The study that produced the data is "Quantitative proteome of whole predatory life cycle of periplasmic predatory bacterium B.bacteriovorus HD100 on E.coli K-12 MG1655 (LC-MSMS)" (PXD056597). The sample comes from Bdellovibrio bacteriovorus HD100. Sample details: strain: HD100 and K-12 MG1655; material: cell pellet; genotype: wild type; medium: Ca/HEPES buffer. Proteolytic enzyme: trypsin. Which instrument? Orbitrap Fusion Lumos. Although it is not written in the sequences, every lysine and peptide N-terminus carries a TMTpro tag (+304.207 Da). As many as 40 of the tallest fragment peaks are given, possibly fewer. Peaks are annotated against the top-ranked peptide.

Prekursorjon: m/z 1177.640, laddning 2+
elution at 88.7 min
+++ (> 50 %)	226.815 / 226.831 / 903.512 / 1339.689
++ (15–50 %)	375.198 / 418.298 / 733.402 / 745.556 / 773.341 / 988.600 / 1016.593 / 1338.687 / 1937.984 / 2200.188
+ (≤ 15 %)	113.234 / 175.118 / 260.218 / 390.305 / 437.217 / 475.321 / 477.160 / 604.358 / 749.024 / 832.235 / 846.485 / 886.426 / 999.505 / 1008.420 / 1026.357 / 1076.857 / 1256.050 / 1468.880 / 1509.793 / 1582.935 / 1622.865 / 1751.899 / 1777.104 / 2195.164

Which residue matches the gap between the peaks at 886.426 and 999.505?
Subtraction gives 113.079, which matches the residue mass of leucine or isoleucine (L/I) (113.084).

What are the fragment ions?
175.12 is y1; 375.20 is y3; 773.34 is y7; 886.43 is y8; 999.51 is y9; 1338.69 is y12; 418.30 is b1; 475.32 is b2; 604.36 is b3; 733.40 is b4; 846.49 is b5; 903.51 is b6; 1016.59 is b7; 1468.88 is b11; 390.31 is a1; 988.60 is a7

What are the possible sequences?
* IGEELGIPIEIIPGEDEAR [0.99]

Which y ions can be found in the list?
y1, y3, y7, y8, y9 and y12.